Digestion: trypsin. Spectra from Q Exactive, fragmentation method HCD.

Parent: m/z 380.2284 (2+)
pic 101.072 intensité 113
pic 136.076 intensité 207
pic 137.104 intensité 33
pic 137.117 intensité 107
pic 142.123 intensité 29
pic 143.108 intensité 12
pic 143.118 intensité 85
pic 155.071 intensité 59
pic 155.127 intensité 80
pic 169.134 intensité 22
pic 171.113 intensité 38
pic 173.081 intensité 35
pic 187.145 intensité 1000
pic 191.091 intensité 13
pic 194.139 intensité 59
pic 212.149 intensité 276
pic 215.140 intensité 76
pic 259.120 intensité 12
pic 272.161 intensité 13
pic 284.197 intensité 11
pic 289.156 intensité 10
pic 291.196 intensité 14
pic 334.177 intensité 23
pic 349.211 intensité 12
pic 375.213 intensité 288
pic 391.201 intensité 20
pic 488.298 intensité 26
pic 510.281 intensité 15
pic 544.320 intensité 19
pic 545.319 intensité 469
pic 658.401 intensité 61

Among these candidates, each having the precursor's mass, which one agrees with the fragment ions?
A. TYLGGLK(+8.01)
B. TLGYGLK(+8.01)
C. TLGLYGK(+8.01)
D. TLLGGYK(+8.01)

Candidate C.

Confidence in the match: firm
Peak annotations:
155.127 → y1
212.149 → y2
375.213 → y3
488.298 → y4
545.319 → y5
658.401 → y6
215.140 → b2
272.161 → b3
137.117 → y1-H2O
194.139 → y2-H2O
187.145 → a2
143.118 → internal LG-CO
171.113 → internal LG
284.197 → internal LGL
334.177 → internal GLY
391.201 → internal GLYG
136.076 → imm(Y)